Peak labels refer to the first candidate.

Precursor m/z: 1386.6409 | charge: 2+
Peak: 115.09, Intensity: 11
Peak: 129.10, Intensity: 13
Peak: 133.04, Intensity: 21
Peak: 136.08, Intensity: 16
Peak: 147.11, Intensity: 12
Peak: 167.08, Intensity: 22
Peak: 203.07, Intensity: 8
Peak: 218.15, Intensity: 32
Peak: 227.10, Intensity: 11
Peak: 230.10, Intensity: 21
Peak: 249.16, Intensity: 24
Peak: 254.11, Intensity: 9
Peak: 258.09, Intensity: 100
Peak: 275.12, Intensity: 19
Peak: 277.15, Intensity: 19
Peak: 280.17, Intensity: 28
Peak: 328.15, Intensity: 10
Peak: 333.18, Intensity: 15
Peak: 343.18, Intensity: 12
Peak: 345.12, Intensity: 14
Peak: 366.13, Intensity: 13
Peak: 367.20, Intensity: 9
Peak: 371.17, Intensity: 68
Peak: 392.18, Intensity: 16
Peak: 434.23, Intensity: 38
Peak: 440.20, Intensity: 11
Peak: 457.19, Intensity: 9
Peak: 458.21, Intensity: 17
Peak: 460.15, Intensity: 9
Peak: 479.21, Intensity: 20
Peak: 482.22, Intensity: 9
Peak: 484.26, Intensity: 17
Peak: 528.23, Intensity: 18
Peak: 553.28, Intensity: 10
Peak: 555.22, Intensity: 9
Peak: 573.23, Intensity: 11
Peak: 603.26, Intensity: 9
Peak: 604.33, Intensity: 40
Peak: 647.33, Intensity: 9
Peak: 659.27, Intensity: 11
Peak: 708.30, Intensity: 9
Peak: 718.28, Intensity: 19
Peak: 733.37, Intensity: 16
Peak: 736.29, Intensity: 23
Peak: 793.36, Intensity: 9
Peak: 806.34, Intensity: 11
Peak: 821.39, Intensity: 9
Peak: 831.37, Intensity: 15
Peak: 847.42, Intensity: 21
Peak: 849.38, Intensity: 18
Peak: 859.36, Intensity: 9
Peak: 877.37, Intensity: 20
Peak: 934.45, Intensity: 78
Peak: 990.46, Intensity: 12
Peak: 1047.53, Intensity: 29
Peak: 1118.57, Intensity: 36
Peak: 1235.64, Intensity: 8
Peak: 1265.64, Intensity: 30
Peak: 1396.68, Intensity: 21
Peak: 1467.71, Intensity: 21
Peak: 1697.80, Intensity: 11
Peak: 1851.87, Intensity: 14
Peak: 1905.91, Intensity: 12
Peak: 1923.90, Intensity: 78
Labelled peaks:
| m/z | ion |
|---|---|
| 147.11 | y1 |
| 218.15 | y2 |
| 333.18 | y3 |
| 434.23 | y4 |
| 604.33 | y6 |
| 733.37 | y7 |
| 847.42 | y8 |
| 934.45 | y9 |
| 1047.53 | y10 |
| 1118.57 | y11 |
| 1265.64 | y12 |
| 1396.68 | y13 |
| 1467.71 | y14 |
| 1697.80 | y16 |
| 1923.90 | y18 |
| 277.15 | b2 |
| 392.18 | b3 |
| 479.21 | b4 |
| 736.29 | b6 |
| 849.38 | b7 |
| 129.10 | y1-H2O |
| 1905.91 | y18-H2O |
| 718.28 | b6-H2O |
| 831.37 | b7-H2O |
| 249.16 | a2 |
| 708.30 | a6 |
| 821.39 | a7 |
| 203.07 | internal DS |
| 227.10 | internal PE |
| 230.10 | internal PC(+57.02)-CO |
| 258.09 | internal PC(+57.02) |
| 328.15 | internal PET |
| 345.12 | internal SPC(+57.02) |
| 366.13 | internal YDS |
| 371.17 | internal PC(+57.02)L |
| 457.19 | internal PETE |
| 458.21 | internal SPC(+57.02)L |
| 460.15 | internal DSPC(+57.02) |
| 528.23 | internal PETEA |
| 659.27 | internal PETEAM |
| 133.04 | imm. C(cam) |
| 136.08 | imm. Y |
Assignment: IYDSPC(+57.02)LPETEAMFAISNEGITDAK
Conf.: almost certain, 99%
Calculated monoisotopic mass: 2771.2670 Da | Error: +0.1 ppm | Share of listed intensity explained: 79% | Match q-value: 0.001 | Protein's organism: Spodoptera frugiperda | Neutral mass: 2771.267 Da | Stretches of unproven order: I1-Y2, P5-C6, P8-E9, T10-E11, G20-I21

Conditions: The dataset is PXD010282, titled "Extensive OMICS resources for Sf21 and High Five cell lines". The study covers Spodoptera frugiperda and Trichoplusia ni. Sample conditions: strain: Sf21; material: cells; extract: tryptic peptides, high pH reversed-phase prefractionated; method: MaxQuant Andromeda peak list, HCD FTMS. Protein cleavage by trypsin. Where isotope peaks gave a fragment's charge, it was converted to its singly charged m/z.